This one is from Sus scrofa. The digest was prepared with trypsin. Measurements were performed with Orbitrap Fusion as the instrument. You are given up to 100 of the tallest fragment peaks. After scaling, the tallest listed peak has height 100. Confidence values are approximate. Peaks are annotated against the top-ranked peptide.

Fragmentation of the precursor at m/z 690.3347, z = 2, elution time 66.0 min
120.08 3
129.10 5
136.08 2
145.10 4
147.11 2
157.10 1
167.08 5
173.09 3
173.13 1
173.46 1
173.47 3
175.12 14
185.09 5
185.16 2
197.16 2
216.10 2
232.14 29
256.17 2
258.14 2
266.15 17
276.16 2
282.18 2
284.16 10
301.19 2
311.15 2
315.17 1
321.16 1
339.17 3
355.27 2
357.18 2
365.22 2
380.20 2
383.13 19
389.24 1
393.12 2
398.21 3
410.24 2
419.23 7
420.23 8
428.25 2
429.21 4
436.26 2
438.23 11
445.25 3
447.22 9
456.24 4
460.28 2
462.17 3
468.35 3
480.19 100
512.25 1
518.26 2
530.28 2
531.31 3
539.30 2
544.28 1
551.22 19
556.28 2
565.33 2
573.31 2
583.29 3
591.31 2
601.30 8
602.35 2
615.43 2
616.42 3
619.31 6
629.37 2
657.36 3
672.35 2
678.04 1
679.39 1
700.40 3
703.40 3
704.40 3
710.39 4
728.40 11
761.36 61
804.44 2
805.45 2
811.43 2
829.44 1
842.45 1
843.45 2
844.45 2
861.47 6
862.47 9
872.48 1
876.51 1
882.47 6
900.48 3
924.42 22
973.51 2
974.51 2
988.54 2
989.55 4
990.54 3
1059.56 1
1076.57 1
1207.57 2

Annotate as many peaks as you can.
136.08 immonium Y; 145.10 a2; 157.10 internal PS-28; 167.08 internal PS-18; 173.09 b2; 175.12 y1; 185.09 internal PS; 232.14 y2; 266.15 internal PSV-18; 282.18 internal PLA; 284.16 internal PSV; 339.17 b4-18; 357.18 b4; 383.13 y3; 428.25 a5; 438.23 b5-18; 445.25 internal YPLA; 447.22 internal PSVY; 456.24 b5; 462.17 y4-18; 480.19 y4; 512.25 y9^2; 551.22 y5; 591.31 a6; 601.30 b6-18; 619.31 b6; 657.36 internal PSVYPL; 761.36 y7; 811.43 b8-18; 829.44 b8; 882.47 b9-18; 900.48 b9; 924.42 y8; 1207.57 y11

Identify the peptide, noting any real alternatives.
{"TAPSVYPLAPC[Trioxidation]GR": "strong, 90%"}

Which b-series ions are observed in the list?
b2, b4, b5, b6, b8 and b9.

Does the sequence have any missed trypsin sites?
No missed cleavages.

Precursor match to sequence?
Error -0.2 ppm vs. calculated m/z 690.3348.

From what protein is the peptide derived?
Ig-like domain-containing protein (A0A4X1U066), residues 74 to 86; number of other genes with the same peptide: 46.